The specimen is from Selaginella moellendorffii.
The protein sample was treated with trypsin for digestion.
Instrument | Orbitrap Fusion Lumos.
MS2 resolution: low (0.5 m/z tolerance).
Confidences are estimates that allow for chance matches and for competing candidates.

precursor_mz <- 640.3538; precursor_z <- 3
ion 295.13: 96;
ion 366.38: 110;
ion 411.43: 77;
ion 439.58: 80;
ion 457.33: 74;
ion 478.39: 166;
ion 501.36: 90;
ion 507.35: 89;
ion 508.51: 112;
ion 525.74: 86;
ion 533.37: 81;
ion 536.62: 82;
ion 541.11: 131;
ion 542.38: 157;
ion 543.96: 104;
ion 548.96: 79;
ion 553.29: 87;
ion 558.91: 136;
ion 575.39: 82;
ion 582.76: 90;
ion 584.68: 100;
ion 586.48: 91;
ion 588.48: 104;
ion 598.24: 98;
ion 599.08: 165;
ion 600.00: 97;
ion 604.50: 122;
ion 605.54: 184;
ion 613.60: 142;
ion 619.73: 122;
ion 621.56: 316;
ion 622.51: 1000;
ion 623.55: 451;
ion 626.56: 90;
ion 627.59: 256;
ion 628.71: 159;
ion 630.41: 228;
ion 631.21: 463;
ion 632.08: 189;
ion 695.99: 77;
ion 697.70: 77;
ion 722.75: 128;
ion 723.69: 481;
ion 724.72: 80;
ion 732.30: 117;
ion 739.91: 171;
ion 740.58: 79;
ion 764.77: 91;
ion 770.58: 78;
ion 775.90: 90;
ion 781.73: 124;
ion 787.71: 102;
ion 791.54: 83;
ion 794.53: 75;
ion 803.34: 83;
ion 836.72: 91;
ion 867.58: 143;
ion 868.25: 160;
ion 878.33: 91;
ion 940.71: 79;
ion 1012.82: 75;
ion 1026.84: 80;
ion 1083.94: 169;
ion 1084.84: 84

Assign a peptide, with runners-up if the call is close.
1. EDLVSLIIEALTNPTYK - 95%

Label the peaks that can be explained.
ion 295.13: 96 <?>;
ion 366.38: 110 <?>;
ion 411.43: 77 <y3>;
ion 439.58: 80 <b4-H2O>;
ion 457.33: 74 <b4>;
ion 478.39: 166 <?>;
ion 501.36: 90 <?>;
ion 507.35: 89 <?>;
ion 508.51: 112 <y4>;
ion 525.74: 86 <?>;
ion 533.37: 81 <?>;
ion 536.62: 82 <?>;
ion 541.11: 131 <?>;
ion 542.38: 157 <?>;
ion 543.96: 104 <?>;
ion 548.96: 79 <?>;
ion 553.29: 87 <?>;
ion 558.91: 136 <?>;
ion 575.39: 82 <?>;
ion 582.76: 90 <?>;
ion 584.68: 100 <?>;
ion 586.48: 91 <?>;
ion 588.48: 104 <?>;
ion 598.24: 98 <?>;
ion 599.08: 165 <b11++>;
ion 600.00: 97 <?>;
ion 604.50: 122 <?>;
ion 605.54: 184 <y5-NH3>;
ion 613.60: 142 <?>;
ion 619.73: 122 <?>;
ion 621.56: 316 <?>;
ion 622.51: 1000 <y5>;
ion 623.55: 451 <y5 isotope>;
ion 626.56: 90 <?>;
ion 627.59: 256 <?>;
ion 628.71: 159 <?>;
ion 630.41: 228 <?>;
ion 631.21: 463 <?>;
ion 632.08: 189 <?>;
ion 695.99: 77 <?>;
ion 697.70: 77 <b13-H2O++>;
ion 722.75: 128 <?>;
ion 723.69: 481 <y6>;
ion 724.72: 80 <y6 isotope>;
ion 732.30: 117 <y13++>;
ion 739.91: 171 <?>;
ion 740.58: 79 <?>;
ion 764.77: 91 <?>;
ion 770.58: 78 <b7>;
ion 775.90: 90 <?>;
ion 781.73: 124 <y14++>;
ion 787.71: 102 <?>;
ion 791.54: 83 <?>;
ion 794.53: 75 <?>;
ion 803.34: 83 <?>;
ion 836.72: 91 <y7>;
ion 867.58: 143 <?>;
ion 868.25: 160 <?>;
ion 878.33: 91 <b16-H2O++>;
ion 940.71: 79 <?>;
ion 1012.82: 75 <b9>;
ion 1026.84: 80 <?>;
ion 1083.94: 169 <b10>;
ion 1084.84: 84 <b10 isotope>